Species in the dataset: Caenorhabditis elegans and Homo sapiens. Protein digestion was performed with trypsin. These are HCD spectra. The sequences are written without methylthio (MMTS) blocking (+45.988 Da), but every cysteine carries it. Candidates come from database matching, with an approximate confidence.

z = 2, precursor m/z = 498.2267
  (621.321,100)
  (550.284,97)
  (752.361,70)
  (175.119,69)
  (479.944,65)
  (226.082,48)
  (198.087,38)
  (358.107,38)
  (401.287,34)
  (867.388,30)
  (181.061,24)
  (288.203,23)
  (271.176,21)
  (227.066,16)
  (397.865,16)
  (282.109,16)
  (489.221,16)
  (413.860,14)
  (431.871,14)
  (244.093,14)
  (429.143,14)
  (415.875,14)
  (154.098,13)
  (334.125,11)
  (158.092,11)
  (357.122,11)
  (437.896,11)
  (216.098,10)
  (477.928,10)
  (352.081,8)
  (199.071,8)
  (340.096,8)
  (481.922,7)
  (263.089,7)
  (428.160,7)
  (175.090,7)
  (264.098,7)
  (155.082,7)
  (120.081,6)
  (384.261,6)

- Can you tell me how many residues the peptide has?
  The peptide has 8 residues.

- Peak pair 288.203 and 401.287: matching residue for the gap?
  The gap amounts to 113.084; the matching residue is leucine or isoleucine (L/I) at residue mass 113.084.

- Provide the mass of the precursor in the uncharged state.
  994.439 Da [(m/z − 1.00728) × 2].

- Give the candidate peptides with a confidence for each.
  QDMACLIR
Probability correct: 99%

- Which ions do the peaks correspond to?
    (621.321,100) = y5
  (550.284,97) = y4
  (752.361,70) = y6
  (175.119,69) = y1
  (479.944,65) = ?
  (226.082,48) = b2-H2O
  (198.087,38) = ?
  (358.107,38) = b3-NH3
  (401.287,34) = y3
  (867.388,30) = y7
  (181.061,24) = ?
  (288.203,23) = y2
  (271.176,21) = y2-NH3
  (227.066,16) = b2-NH3
  (397.865,16) = ?
  (282.109,16) = ?
  (489.221,16) = p-H2O^2
  (413.860,14) = ?
  (431.871,14) = ?
  (244.093,14) = b2
  (429.143,14) = b4-NH3
  (415.875,14) = ?
  (154.098,13) = ?
  (334.125,11) = internal-ACL
  (158.092,11) = y1-NH3
  (357.122,11) = b3-H2O
  (437.896,11) = ?
  (216.098,10) = a2
  (477.928,10) = ?
  (352.081,8) = internal-MAC
  (199.071,8) = ?
  (340.096,8) = ?
  (481.922,7) = ?
  (263.089,7) = internal-CL
  (428.160,7) = b4-H2O
  (175.090,7) = ?
  (264.098,7) = ?
  (155.082,7) = ?
  (120.081,6) = ?
  (384.261,6) = y3-NH3

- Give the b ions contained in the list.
  b2.

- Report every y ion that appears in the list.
  y1, y2, y3, y4, y5, y6 and y7.

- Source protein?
  Keratin, type II cuticular Hb3 (KRT83, P78385, Homo sapiens), residues 385 to 392 (shared; other genes: 3).